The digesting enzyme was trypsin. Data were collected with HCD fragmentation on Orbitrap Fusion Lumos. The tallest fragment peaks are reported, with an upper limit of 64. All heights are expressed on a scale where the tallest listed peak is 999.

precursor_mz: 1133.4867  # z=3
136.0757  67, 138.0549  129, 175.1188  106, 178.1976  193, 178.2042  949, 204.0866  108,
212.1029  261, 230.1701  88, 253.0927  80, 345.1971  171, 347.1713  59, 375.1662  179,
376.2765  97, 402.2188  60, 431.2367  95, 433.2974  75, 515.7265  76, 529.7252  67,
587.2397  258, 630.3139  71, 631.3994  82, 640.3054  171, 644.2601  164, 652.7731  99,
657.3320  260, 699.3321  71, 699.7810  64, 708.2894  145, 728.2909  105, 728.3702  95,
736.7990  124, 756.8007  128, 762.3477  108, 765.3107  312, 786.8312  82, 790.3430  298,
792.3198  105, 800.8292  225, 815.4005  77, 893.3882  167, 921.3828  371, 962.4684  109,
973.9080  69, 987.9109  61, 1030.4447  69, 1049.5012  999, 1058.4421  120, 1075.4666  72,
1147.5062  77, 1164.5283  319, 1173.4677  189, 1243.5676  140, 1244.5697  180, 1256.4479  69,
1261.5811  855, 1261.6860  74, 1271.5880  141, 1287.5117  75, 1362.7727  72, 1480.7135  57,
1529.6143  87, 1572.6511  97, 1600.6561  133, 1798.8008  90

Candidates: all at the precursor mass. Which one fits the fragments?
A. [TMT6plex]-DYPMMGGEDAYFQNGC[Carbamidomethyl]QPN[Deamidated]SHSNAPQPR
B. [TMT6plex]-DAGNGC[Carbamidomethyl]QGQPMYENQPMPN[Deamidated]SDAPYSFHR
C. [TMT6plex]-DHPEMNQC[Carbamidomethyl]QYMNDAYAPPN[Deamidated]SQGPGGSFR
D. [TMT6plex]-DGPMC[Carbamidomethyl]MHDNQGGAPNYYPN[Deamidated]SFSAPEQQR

Option: D; peptide: [TMT6plex]-DGPMC[Carbamidomethyl]MHDNQGGAPNYYPN[Deamidated]SFSAPEQQR. For the b and y ions, the match counts are 2 for A, 2 for B, 2 for C and 28 for D.

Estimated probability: 0.99
Ions assigned: 175.12 y1 | 431.24 y3 | 657.33 y5 | 728.37 y6 | 815.40 y7 | 962.47 y8 | 1049.50 y9 | 1164.53 y10 | 1261.58 y11 | 1798.80 y15 | 345.20 b1 | 402.22 b2 | 630.31 b4 | 790.34 b5 | 921.38 b6 | 1058.44 b7 | 529.73 b7 2+ | 1173.47 b8 | 587.24 b8 2+ | 1287.51 b9 | 644.26 b9 2+ | 708.29 b10 2+ | 736.80 b11 2+ | 1529.61 b12 | 765.31 b12 2+ | 1600.66 b13 | 800.83 b13 2+ | 987.91 b16 2+ | 640.31 y5-NH3 | 1147.51 y10-NH3 | 1243.57 y11-H2O | 699.78 b10-NH3 2+ | 728.29 b11-NH3 2+ | 756.80 b12-NH3 2+ | 792.32 b13-NH3 2+ | 762.35 a5 | 893.39 a6 | 1030.44 a7 | 1572.65 a13 | 212.10 internal-PN | 253.09 internal-HD | 375.17 internal-PNY | 136.08 imm(Y) | 230.17 tag ion | 1244.57 y11-H2O isotope